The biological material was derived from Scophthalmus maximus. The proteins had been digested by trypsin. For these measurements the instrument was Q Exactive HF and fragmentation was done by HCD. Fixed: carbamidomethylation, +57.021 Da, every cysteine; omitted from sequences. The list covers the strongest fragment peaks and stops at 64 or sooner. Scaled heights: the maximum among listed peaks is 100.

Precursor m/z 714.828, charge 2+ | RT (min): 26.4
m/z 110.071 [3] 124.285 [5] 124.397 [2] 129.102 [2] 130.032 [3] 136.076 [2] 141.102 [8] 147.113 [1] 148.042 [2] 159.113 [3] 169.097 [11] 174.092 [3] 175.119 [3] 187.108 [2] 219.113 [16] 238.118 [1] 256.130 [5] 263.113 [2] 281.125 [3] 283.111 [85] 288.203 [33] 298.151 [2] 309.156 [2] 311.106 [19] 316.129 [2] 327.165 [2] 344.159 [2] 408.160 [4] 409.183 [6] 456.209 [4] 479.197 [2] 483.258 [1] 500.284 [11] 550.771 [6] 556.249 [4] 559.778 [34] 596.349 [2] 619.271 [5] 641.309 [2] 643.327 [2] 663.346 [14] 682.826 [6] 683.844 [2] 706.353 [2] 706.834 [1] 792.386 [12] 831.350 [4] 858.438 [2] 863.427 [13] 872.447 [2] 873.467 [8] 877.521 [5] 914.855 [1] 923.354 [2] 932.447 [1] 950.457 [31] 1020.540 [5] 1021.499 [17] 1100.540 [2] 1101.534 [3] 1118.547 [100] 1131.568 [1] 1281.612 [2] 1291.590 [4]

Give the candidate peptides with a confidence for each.
M(ox)YPASAEYPDLR
Assignment confidence: 99%

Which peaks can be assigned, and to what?
1118.55 -> y10, 283.11 -> a2, 559.78 -> y10^2, 288.20 -> y2, 950.46 -> y8, 311.11 -> b2, 1021.50 -> y9, 663.35 -> y5, 863.43 -> y7, 792.39 -> y6, 500.28 -> y4, 169.10 -> int. PA, 141.10 -> int. PA-CO, 682.83 -> prec-CH4SO^2, 550.77 -> y10-H2O^2, 256.13 -> int. PAS, 619.27 -> int. PASAEY, 456.21 -> int. PASAE, 408.16 -> b3, 175.12 -> y1, 1101.53 -> y10-H2O iso1, 1100.54 -> y10-H2O, 1281.61 -> y11, 641.31 -> y11^2, 327.17 -> int. PASA, 136.08 -> immonium Y, 344.16 -> b3-CH4SO, 479.20 -> b4, 238.12 -> int. PAS-H2O, 932.45 -> y8-H2O, 483.26 -> y4-NH3

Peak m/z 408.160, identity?
The ion observed at m/z 408.160 is b3. It represents the first 3 residues (MYP), charge 1+.

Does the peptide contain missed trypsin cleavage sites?
None.

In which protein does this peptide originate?
Creatine kinase U-type, mitochondrial (A0A8D3CWW5), residues 59 to 70; the same sequence is also encoded elsewhere (other genes: 5).